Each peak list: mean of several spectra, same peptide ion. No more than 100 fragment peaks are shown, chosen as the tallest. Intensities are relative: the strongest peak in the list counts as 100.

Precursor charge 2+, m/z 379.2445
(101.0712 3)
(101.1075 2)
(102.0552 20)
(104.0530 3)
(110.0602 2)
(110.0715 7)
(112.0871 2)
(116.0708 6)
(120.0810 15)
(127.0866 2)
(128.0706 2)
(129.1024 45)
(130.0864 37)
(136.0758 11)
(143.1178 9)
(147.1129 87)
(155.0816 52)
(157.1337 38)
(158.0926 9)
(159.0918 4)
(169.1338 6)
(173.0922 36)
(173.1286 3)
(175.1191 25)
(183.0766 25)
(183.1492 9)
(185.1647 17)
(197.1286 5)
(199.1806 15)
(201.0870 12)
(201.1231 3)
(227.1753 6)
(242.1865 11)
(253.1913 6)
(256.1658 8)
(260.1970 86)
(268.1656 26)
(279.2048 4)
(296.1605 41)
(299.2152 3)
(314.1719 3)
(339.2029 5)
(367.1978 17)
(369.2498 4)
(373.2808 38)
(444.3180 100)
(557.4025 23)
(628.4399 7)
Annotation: [(147.1129, "y1"), (260.1970, "y2"), (373.2808, "y3"), (444.3180, "y4"), (557.4025, "y5"), (279.2048, "y5^2"), (628.4399, "y6"), (201.0870, "b2"), (314.1719, "b3"), (129.1024, "y1-H2O"), (130.0864, "y1-NH3"), (242.1865, "y2-H2O"), (183.0766, "b2-H2O"), (296.1605, "b3-H2O"), (367.1978, "b4-H2O"), (102.0552, "a1"), (173.0922, "a2"), (199.1806, "int LL-CO"), (227.1753, "int LL"), (256.1658, "int AIA"), (369.2498, "int AIAL"), (101.1075, "immonium K")]
Matches:
- EAIALLK (prob. 45%)
- EAIALIK (prob. 25%)
- EALALIK (prob. 25%)

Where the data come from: The biological material was derived from Escherichia coli. Note that fragmentation was by HCD.